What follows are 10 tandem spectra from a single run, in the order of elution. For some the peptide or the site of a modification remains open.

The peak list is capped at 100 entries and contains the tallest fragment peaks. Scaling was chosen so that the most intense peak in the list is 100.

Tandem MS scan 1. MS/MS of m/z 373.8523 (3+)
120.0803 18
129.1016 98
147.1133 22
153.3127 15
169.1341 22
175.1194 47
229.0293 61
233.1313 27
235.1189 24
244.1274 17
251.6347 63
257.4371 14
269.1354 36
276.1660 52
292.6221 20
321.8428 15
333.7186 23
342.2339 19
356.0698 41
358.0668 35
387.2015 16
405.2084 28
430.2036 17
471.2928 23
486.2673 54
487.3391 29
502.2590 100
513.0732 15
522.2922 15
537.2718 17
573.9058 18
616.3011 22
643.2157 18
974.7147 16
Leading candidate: M(+15.99)LDKNPETR - 99%
Species: Homo sapiens
Observed mass: 1118.535 Da
Fragment annotation:
y1 175.1194
y2 276.1660
y3 405.2084
y4 502.2590
y4(2+) 251.6347
y5 616.3011
y3-H2O 387.2015
a2 233.1313

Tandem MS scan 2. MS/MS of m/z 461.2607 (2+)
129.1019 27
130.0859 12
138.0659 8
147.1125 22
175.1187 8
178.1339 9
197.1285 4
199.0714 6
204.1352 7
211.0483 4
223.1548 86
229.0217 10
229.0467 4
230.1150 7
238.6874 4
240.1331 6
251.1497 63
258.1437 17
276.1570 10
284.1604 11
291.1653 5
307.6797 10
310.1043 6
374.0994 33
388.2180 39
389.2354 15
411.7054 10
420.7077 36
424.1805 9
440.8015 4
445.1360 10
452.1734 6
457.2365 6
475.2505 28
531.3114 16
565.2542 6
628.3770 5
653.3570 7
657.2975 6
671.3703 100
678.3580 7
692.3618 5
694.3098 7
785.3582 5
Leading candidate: HLPVSPSGK - 99%
Species: Homo sapiens
Observed mass: 920.507 Da
Fragment annotation:
y1 147.1125
y2 204.1352
y3 291.1653
y4 388.2180
y5 475.2505
y7 671.3703
b2 251.1497
y1-H2O 129.1019
y1-NH3 130.0859
y5-H2O 457.2365
y7-H2O 653.3570
a2 223.1548
int. PV 197.1285
int. PVS 284.1604

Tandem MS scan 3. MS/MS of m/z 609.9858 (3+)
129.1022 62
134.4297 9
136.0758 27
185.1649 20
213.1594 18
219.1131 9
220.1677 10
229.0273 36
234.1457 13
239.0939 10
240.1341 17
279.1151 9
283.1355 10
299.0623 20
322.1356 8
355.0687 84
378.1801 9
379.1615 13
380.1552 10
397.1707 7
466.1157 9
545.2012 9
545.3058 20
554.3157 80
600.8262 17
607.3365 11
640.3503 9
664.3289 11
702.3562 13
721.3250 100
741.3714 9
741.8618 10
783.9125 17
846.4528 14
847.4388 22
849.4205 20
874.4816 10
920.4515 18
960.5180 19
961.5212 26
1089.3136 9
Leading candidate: (-17.03)-QSGRPPDPGRPAQPGLSK - 60%
Observed mass: 1826.936 Da
Fragment annotation:
y2 234.1457
y11(2+) 554.3157
b7 721.3250
b13(2+) 664.3289
b15(2+) 741.3714
y1-H2O 129.1022
y11-H2O(2+) 545.3058

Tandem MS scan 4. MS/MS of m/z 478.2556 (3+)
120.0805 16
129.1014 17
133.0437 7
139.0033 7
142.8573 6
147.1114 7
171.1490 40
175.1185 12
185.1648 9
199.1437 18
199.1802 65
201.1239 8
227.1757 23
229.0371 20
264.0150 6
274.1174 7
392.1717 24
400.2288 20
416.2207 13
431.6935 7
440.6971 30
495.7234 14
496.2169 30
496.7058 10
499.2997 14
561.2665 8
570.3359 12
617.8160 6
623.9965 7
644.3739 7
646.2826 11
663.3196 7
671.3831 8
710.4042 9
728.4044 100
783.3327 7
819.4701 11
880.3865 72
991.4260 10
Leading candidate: VVIIQPHDDGSPR - 99%
Species: Homo sapiens
Observed mass: 1431.745 Da
Fragment annotation:
y1 175.1185
y4 416.2207
y6 646.2826
y7 783.3327
y7(2+) 392.1717
y8 880.3865
y8(2+) 440.6971
y10(2+) 561.2665
y11(2+) 617.8160
b2 199.1437
y8-H2O(2+) 431.6935
y9-NH3 991.4260
y9-H2O(2+) 495.7234
y9-NH3(2+) 496.2169
a2 171.1490
Probable co-eluting peptide: LIGTAVPQR (2+), giving b2 227.1757, y3 400.2288, y4 499.2997, y5 570.3359, y6 671.3831, y7 728.4044

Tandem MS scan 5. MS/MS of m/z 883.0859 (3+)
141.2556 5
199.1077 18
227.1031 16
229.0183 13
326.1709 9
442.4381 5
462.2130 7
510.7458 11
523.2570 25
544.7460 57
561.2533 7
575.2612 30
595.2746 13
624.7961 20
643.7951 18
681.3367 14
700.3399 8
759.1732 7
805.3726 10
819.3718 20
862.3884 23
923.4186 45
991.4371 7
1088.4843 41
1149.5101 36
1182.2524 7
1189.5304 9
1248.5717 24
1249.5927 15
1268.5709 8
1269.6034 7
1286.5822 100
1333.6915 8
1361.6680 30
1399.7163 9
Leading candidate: RPPGDPSTDPEVLPTPEGPESETSR - 90%
Species: Homo sapiens
Observed mass: 2646.236 Da
Fragment annotation:
y7 805.3726
y8 862.3884
y9 991.4371
y10 1088.4843
y10(2+) 544.7460
y11 1189.5304
y11(2+) 595.2746
y12 1286.5822
y12(2+) 643.7951
y13(2+) 700.3399
b5 523.2570
b9 923.4186
b9(2+) 462.2130
b11 1149.5101
b11(2+) 575.2612
b12 1248.5717
b12(2+) 624.7961
b13 1361.6680
b13(2+) 681.3367
y12-H2O 1268.5709
int. PT 199.1077
int. PE 227.1031
int. PEV 326.1709

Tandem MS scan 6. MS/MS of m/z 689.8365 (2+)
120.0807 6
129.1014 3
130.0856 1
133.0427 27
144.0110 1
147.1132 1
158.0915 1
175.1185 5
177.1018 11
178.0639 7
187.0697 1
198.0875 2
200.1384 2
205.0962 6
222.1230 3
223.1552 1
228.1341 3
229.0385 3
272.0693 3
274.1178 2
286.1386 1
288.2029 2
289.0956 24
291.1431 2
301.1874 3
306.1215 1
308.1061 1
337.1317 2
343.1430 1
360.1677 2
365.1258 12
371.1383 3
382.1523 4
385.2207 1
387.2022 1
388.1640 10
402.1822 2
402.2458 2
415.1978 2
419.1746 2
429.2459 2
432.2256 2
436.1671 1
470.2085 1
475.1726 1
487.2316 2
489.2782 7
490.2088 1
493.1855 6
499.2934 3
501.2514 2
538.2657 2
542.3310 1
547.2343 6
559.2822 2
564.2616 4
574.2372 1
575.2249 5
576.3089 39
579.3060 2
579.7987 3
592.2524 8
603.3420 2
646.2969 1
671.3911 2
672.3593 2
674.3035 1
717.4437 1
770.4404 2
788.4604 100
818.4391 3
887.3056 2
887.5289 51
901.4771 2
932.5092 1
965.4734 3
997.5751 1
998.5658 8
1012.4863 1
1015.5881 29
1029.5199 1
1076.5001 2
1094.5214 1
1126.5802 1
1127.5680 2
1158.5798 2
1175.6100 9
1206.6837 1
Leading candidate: ADVQM(+15.99)EFIQGPK - 90%
Species: Homo sapiens
Observed mass: 1377.658 Da
Fragment annotation:
y1 147.1132
y3 301.1874
y4 429.2459
y5 542.3310
y7 818.4391
y8 965.4734
b2 187.0697
b3 286.1386
y1-H2O 129.1014
y1-NH3 130.0856
y6-NH3 672.3593
y8-CH4SO 901.4771
y9-NH3 1076.5001
y9-H2O(2+) 538.2657
imm. F 120.0807
Probable co-eluting peptide: GFC(+57.02)QVVISSNLR (2+), giving y1 175.1185, b2 205.0962, y2 288.2029, b3 365.1258, y3 402.2458, y4 489.2782, b4 493.1855, y5 576.3089, b5 592.2524, y7 788.4604, y8 887.5289, y9 1015.5881

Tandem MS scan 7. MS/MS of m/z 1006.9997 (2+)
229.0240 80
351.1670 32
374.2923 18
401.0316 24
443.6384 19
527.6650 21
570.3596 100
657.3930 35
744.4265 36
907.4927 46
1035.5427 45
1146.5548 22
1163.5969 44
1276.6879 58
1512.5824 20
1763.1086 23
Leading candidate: GTGYTEQLQQYSSPGLGVK - 90%
Species: Homo sapiens
Observed mass: 2011.985 Da
Fragment annotation:
y6 570.3596
y7 657.3930
y8 744.4265
y9 907.4927
y10 1035.5427
y11 1163.5969
y12 1276.6879

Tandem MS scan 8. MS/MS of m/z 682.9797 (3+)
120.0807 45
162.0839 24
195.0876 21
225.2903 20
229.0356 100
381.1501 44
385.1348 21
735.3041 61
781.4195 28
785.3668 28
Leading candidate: GHGEPQEPGDDFFNM(+15.99)LIK - 90%
Species: Homo sapiens
Observed mass: 2045.917 Da
Fragment annotation:
y6 781.4195
y13(2+) 785.3668
b2 195.0876
b4 381.1501
b7 735.3041
int. PGDD 385.1348
imm. F 120.0807

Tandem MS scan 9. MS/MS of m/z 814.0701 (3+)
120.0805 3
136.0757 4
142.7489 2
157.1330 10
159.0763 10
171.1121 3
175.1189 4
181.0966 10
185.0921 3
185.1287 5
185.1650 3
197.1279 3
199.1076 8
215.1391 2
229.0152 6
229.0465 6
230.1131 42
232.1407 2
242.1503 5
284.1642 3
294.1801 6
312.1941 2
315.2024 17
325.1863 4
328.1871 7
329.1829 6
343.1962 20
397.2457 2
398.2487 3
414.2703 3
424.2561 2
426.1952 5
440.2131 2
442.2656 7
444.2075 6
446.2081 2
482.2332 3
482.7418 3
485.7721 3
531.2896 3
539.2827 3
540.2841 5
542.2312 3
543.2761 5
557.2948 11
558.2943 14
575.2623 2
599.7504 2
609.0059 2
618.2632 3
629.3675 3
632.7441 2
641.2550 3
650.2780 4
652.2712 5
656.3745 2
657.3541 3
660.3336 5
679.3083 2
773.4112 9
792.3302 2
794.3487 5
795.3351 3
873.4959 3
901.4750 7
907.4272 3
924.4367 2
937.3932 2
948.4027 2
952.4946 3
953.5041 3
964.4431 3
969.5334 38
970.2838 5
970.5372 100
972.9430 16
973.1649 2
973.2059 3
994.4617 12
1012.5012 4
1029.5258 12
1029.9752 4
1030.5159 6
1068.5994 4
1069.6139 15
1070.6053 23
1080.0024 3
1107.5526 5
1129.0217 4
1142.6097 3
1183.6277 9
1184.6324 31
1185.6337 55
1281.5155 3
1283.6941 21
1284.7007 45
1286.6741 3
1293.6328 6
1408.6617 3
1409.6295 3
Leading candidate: ALPTLPSSQHDWLSLDDNQFR - 90%
Species: Homo sapiens
Observed mass: 2439.188 Da
Fragment annotation:
y1 175.1189
y5 679.3083
y6 794.3487
y7 907.4272
y8 994.4617
y9 1107.5526
y10 1293.6328
y11 1408.6617
y15(2+) 924.4367
y16(2+) 972.9430
y18(2+) 1080.0024
b2 185.1287
y16-NH3(2+) 964.4431
a2 157.1330
imm. F 120.0805
Probable co-eluting peptide: TGAIVDVPVGEELLGR (2+), giving b2 159.0763, b3 230.1131, y2 232.1407, b4 343.1962, b5 442.2656, b6 557.2948, y9 969.5334, y11 1183.6277

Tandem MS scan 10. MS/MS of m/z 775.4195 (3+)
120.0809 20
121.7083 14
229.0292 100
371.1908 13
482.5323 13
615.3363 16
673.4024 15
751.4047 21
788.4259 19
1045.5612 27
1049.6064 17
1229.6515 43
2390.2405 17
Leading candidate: QLEVINAIVDPSGSLDLLTGNR - 60%
Observed mass: 2323.237 Da
Fragment annotation:
y6 673.4024
y7 788.4259
y10 1045.5612
y12 1229.6515
y12(2+) 615.3363
b3 371.1908
b7-NH3 751.4047

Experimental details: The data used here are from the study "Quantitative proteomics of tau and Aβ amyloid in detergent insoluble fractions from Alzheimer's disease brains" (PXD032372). The sample is from Homo sapiens. Experimental condition: material: frontal cortex; clinical group: Alzheimer's disease. Protein cleavage by trypsin. How were the spectra acquired? On Orbitrap Eclipse, using HCD.